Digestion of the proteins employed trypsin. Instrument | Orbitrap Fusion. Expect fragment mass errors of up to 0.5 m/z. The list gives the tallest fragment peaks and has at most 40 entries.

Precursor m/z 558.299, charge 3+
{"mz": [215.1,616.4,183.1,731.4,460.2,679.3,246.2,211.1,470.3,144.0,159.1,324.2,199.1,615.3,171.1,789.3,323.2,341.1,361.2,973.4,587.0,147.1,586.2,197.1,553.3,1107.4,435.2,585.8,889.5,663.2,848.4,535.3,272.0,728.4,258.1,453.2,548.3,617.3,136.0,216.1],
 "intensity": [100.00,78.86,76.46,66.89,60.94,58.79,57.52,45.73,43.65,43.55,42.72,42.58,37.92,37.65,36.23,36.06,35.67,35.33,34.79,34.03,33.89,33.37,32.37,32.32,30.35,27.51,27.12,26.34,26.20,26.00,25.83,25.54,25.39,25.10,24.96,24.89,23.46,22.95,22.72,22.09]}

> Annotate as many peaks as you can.
ion	m/z
y(1)	147.1
y(2)	246.2
y(3)	361.2
y(4)	460.2
y(6)	616.4
y(7)	731.4
y(11)	1107.4
b(4)	453.2
b(4)-H2O	435.2
b(5)-H2O	548.3
a(2)	215.1
y(6) M+1	617.3

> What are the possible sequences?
{"EIPIIASAM[Oxidation]DGVVDVK": "99%"}